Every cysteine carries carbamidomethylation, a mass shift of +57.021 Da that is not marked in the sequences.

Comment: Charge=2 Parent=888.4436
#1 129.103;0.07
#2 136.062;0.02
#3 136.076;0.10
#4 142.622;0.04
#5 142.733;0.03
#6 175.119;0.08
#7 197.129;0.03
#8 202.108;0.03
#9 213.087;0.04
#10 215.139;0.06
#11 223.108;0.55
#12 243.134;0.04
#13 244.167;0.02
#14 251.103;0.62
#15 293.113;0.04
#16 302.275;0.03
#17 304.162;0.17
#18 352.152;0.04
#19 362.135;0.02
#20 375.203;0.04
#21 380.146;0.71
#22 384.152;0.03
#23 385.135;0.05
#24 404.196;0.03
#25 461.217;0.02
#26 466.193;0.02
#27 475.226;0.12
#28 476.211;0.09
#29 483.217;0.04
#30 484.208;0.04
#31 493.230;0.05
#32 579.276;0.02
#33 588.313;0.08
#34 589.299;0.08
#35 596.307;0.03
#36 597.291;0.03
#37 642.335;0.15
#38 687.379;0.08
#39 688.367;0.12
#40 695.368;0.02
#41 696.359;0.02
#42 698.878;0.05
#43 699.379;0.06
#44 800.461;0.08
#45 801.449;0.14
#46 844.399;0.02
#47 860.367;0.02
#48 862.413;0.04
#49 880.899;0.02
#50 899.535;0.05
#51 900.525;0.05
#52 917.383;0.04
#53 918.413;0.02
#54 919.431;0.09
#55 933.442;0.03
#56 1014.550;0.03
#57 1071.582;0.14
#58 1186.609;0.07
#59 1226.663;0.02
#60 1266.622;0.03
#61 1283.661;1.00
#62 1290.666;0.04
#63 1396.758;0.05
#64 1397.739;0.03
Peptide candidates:
1. SYELPDGNVIVIGN[Deamidated]ER: 0.65
2. SYELPDGN[Deamidated]VIVIGNER: 0.30
Source protein: Actin (ACT1, D7FQK6) | Organism: Ectocarpus siliculosus
Matched peaks for the leading candidate: y1 = 175.119; y2 = 304.162; y4 = 476.211; y5 = 589.299; y6 = 688.367; y7 = 801.449; y8 = 900.525; y10 = 1071.582; y11 = 1186.609; y12 = 1283.661; y12++ = 642.335; y13 = 1396.758; y13++ = 698.878; b2 = 251.103; b3 = 380.146; b4 = 493.230; b3-H2O = 362.135; a2 = 223.108; a3 = 352.152; internal-PD = 213.087; internal-EL-CO = 215.139; internal-EL = 243.134; internal-YE = 293.113; internal-PDGN = 384.152; internal-PDGNV = 483.217; internal-PDGNVI = 596.307; imm(Y) = 136.076; y13++ isotope = 699.379

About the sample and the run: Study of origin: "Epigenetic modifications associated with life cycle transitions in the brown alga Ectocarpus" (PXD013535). The origin of the sample is Ectocarpus siliculosus. The sample was digested using trypsin. How were the spectra acquired? On Q Exactive HF-X, using HCD.